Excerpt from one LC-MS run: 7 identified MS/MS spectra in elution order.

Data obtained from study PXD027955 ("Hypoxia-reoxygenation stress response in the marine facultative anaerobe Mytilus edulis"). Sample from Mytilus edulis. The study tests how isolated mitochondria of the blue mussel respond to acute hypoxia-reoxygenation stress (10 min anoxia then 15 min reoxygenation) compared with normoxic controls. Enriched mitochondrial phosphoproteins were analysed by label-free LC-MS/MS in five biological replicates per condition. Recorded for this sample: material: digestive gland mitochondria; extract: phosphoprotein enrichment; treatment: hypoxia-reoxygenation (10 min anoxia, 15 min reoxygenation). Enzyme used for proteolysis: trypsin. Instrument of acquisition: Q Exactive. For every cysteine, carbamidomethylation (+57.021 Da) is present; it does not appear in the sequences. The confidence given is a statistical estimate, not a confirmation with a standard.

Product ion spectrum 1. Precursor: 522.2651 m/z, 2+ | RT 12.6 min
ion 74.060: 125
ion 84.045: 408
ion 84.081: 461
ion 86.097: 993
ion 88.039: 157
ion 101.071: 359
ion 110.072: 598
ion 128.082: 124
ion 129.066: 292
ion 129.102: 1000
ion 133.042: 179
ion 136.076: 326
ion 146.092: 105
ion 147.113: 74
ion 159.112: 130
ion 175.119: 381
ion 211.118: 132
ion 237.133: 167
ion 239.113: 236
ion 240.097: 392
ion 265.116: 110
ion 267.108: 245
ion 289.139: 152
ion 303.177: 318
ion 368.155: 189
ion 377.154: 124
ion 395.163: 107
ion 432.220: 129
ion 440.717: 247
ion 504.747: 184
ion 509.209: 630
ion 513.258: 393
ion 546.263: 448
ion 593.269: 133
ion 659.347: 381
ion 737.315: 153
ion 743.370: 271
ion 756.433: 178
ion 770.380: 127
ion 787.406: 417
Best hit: QQQLNEQR
Posterior probability: 99%
Chemical formula: C41H70N16O16
Peak identities: 175.12 y1 | 303.18 y2 | 432.22 y3 | 546.26 y4 | 659.35 y5 | 787.41 y6 | 770.38 y6-17 | 239.11 b2-18 | 240.10 b2-17 | 368.16 b3-17 | 101.07 a1 | 513.26 p-18(2+) | 84.05 immonium E-18 | 86.10 immonium L/I

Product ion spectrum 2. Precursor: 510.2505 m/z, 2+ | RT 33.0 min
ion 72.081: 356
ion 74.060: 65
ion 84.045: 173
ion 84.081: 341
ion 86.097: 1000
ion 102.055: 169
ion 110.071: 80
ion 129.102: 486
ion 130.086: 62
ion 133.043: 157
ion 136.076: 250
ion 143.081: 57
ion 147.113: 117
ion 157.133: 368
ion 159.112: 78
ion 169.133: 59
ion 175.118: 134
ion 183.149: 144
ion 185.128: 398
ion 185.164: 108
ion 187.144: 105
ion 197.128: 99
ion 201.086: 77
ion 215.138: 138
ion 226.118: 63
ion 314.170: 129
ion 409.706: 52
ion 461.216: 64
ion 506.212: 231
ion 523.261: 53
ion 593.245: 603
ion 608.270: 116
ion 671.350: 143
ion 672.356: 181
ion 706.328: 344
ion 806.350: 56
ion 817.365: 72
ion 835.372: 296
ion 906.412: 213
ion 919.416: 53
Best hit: LAELSGCNR
Posterior probability: 99%
Chemical formula: C40H70N14O15S
Peak identities: 175.12 y1 | 506.21 y4 | 593.25 y5 | 706.33 y6 | 835.37 y7 | 906.41 y8 | 185.13 b2 | 314.17 b3 | 817.37 y7-18 | 157.13 a2 | 201.09 internal-AE | 84.05 immonium E-18 | 86.10 immonium L/I | 102.06 immonium E | 133.04 immonium C(cam)

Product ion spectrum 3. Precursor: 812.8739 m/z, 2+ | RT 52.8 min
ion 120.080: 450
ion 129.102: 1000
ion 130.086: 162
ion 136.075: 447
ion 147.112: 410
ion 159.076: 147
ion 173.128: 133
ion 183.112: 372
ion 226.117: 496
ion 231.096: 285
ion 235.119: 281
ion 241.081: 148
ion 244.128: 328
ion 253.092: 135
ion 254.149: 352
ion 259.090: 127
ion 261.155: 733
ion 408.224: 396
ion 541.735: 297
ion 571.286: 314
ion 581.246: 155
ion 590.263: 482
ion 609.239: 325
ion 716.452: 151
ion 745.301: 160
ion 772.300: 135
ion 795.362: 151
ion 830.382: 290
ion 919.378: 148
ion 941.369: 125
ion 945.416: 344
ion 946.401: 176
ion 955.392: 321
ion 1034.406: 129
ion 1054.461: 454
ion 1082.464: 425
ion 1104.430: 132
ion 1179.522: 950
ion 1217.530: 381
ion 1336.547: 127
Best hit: LSASSPHDCVYFNK
Posterior probability: 99%
Chemical formula: C71H105N19O23S
Peak identities: 147.11 y1 | 261.16 y2 | 408.22 y3 | 571.29 y4 | 830.38 y6 | 945.42 y7 | 1082.46 y8 | 541.74 y8(2+) | 1179.52 y9 | 590.26 y9(2+) | 795.36 b8 | 955.39 b9 | 1054.46 b10 | 1217.53 b11 | 129.10 y1-18 | 130.09 y1-17 | 244.13 y2-17 | 1336.55 y11-17 | 183.11 b2-18 | 254.15 b3-18 | 173.13 a2 | 159.08 internal-SA | 235.12 internal-PH | 253.09 internal-HD | 609.24 internal-PHDCV | 772.30 internal-PHDCVY | 120.08 immonium F | 136.08 immonium Y

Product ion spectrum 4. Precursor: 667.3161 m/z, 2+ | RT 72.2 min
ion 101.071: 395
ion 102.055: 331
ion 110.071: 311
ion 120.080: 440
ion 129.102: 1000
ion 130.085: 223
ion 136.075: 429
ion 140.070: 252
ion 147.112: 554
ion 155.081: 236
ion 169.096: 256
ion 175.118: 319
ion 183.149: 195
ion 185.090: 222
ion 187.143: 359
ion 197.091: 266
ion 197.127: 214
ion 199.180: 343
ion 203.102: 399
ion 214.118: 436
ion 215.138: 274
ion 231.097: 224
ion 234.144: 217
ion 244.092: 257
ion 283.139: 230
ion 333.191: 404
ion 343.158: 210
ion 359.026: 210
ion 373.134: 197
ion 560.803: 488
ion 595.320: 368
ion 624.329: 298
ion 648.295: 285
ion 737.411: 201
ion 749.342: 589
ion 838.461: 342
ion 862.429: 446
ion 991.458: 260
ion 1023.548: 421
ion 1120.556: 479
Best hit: VNEELTADEWK
Posterior probability: 99%
Chemical formula: C58H88N14O22
Peak identities: 147.11 y1 | 333.19 y2 | 648.30 y5 | 749.34 y6 | 862.43 y7 | 991.46 y8 | 214.12 b2 | 343.16 b3 | 129.10 y1-18 | 130.09 y1-17 | 197.09 b2-17 | 373.13 internal-NEE | 102.06 immonium E

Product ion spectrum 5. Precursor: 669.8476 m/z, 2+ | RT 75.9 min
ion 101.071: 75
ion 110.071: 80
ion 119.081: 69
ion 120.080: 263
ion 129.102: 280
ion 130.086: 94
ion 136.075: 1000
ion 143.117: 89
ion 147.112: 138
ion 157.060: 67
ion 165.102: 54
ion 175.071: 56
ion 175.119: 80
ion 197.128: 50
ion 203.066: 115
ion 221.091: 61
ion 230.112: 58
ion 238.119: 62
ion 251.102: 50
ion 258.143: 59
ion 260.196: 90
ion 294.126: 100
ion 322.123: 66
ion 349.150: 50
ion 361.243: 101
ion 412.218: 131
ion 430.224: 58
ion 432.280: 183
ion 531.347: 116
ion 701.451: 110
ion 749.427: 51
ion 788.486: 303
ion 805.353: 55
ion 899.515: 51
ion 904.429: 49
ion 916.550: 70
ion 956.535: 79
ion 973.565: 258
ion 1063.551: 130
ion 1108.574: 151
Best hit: SDYGQSGLVATLK
Posterior probability: 99%
Chemical formula: C58H95N15O21
Peak identities: 147.11 y1 | 260.20 y2 | 361.24 y3 | 432.28 y4 | 531.35 y5 | 701.45 y7 | 788.49 y8 | 916.55 y9 | 973.57 y10 | 203.07 b2 | 129.10 y1-18 | 130.09 y1-17 | 899.52 y9-17 | 956.54 y10-17 | 175.07 a2 | 221.09 internal-YG | 258.14 internal-SGL | 349.15 internal-YGQ | 101.07 immonium Q | 136.08 immonium Y

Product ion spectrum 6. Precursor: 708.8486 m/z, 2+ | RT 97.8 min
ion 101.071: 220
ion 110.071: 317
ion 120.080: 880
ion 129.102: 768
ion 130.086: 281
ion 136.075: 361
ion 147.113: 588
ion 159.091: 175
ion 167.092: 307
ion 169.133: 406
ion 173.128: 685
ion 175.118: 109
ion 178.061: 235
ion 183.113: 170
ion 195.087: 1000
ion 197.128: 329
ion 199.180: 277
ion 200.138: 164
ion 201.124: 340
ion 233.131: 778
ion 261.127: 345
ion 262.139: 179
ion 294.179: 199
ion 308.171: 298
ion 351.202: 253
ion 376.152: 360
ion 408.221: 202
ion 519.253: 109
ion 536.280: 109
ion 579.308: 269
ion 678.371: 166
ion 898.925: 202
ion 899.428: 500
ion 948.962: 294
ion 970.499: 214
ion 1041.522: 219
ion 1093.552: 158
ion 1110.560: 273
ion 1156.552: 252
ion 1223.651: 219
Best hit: M[Oxidation]LDAASYIQNFK
Posterior probability: 99%
Chemical formula: C63H97N15O20S
Peak identities: 147.11 y1 | 294.18 y2 | 408.22 y3 | 536.28 y4 | 970.50 y8 | 1041.52 y9 | 1156.55 y10 | 261.13 b2 | 376.15 b3 | 129.10 y1-18 | 130.09 y1-17 | 519.25 y4-17 | 197.13 b2-64 | 233.13 a2 | 101.07 immonium Q | 120.08 immonium F | 136.08 immonium Y

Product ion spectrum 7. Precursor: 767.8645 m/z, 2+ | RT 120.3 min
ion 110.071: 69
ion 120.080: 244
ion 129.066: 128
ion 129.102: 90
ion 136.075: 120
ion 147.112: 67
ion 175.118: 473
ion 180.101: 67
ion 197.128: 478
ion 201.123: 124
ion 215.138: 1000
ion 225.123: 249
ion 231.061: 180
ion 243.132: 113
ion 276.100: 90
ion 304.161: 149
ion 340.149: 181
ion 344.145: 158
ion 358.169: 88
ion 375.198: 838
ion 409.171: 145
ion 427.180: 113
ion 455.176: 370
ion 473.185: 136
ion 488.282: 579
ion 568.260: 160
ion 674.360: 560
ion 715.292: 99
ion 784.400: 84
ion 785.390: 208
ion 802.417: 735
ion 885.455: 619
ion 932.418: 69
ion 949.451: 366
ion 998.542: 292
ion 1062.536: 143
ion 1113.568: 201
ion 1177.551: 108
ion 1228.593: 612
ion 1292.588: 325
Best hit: EIDDLM[Oxidation]QWIAER
Posterior probability: 99%
Chemical formula: C66H103N17O23S
Peak identities: 175.12 y1 | 304.16 y2 | 375.20 y3 | 488.28 y4 | 674.36 y5 | 802.42 y6 | 949.45 y7 | 1062.54 y8 | 1292.59 y10 | 243.13 b2 | 473.19 b4 | 358.17 y3-17 | 784.40 y6-18 | 785.39 y6-17 | 885.46 y7-64 | 932.42 y7-17 | 998.54 y8-64 | 1113.57 y9-64 | 1228.59 y10-64 | 225.12 b2-18 | 340.15 b3-18 | 455.18 b4-18 | 568.26 b5-18 | 715.29 b6-18 | 215.14 a2 | 231.06 internal-DD | 276.10 internal-M[Oxidation]Q | 344.15 internal-IDD